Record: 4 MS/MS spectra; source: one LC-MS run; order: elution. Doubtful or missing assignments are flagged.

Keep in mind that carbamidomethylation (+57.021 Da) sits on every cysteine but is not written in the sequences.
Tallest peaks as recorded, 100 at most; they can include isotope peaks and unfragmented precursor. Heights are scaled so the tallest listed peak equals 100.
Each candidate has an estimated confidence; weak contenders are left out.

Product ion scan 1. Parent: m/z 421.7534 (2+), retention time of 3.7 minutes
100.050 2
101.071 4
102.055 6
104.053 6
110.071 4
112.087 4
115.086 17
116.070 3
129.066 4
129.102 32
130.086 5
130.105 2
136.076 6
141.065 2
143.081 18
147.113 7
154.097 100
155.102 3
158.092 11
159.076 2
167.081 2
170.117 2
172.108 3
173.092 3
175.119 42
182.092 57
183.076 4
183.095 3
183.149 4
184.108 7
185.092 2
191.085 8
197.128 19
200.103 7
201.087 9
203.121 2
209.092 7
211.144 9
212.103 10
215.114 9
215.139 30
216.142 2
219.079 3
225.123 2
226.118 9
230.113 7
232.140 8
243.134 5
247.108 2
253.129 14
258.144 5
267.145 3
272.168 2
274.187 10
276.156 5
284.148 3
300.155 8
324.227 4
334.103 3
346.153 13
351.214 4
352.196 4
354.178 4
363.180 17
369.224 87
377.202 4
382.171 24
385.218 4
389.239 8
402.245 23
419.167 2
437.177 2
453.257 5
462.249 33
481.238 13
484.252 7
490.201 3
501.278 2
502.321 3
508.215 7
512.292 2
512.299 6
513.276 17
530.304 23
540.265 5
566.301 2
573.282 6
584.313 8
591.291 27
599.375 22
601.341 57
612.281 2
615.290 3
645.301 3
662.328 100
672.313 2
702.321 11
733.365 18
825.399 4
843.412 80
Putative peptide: no confident match
Seems to contain ions of: AASMDPPR (2+, m/z 422.70): 143.081 is b2+; 175.119 is y1+; 230.113 is b3+; 369.224 is y3+; 484.252 is y4+; 615.290 is y5+; 702.321 is y6+

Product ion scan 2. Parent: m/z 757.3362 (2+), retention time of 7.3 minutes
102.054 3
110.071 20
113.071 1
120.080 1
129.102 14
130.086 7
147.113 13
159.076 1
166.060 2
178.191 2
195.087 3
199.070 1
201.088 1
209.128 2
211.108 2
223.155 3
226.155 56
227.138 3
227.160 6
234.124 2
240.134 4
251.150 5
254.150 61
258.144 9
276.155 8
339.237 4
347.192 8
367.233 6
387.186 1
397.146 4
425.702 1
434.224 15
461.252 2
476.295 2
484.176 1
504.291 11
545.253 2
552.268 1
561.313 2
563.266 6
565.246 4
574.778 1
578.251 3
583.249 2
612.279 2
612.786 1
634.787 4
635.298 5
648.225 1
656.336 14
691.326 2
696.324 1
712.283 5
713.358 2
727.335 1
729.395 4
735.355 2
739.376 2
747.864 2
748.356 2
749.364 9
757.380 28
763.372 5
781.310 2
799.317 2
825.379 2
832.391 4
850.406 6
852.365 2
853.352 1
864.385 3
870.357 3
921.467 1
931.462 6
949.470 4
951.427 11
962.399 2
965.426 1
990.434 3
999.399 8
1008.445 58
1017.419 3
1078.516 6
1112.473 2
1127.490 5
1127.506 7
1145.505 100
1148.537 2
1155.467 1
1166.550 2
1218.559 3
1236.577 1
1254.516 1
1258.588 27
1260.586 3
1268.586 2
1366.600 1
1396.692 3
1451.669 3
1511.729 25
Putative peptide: no reliable match

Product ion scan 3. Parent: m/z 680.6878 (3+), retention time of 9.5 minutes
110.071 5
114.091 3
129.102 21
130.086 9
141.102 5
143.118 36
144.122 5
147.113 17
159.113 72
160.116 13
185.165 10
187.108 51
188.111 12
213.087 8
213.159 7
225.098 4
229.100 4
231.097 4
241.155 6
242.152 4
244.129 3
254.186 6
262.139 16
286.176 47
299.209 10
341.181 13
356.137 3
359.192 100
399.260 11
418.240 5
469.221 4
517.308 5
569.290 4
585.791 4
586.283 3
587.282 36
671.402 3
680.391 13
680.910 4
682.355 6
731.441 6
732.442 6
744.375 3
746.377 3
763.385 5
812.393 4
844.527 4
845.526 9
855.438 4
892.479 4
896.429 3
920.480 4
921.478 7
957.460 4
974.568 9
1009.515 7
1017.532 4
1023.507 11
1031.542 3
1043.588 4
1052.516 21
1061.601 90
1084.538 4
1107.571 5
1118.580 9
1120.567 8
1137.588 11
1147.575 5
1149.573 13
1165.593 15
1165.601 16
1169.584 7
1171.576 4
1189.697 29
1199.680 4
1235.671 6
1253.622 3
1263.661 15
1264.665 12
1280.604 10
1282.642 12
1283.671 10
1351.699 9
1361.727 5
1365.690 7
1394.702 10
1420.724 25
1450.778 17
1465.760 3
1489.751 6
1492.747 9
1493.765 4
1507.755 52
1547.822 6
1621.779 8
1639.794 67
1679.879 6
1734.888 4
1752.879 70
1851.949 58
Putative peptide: not identified

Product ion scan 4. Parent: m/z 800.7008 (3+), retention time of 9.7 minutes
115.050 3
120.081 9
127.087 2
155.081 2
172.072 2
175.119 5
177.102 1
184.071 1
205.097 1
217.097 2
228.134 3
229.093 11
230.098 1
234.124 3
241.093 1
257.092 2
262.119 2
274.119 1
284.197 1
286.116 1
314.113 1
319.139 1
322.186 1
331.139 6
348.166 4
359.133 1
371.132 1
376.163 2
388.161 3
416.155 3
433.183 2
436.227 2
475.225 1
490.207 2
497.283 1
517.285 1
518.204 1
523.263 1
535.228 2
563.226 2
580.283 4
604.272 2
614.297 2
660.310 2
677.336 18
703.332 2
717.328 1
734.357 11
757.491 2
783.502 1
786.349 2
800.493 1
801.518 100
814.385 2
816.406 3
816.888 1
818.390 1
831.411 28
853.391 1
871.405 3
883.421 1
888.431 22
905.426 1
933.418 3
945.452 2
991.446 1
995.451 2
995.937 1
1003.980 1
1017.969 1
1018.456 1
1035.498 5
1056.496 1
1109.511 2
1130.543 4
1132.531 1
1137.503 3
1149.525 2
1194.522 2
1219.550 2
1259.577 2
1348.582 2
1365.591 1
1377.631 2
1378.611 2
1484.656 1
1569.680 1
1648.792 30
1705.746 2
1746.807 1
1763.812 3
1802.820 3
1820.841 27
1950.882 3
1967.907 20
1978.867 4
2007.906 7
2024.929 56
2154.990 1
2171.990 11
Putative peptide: no confident match

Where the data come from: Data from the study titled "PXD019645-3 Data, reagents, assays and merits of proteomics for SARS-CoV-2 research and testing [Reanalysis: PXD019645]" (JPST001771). Cell lysates digested, peptides fractionated into many fractions (possibly stable isotope labelled), analysed by LC-MS/MS on an Orbitrap Fusion Lumos; reanalysed with MaxQuant. Conditions of this sample: material: cells. Proteolysis was carried out with trypsin. The mass spectrometer used for acquisition was Orbitrap Fusion Lumos.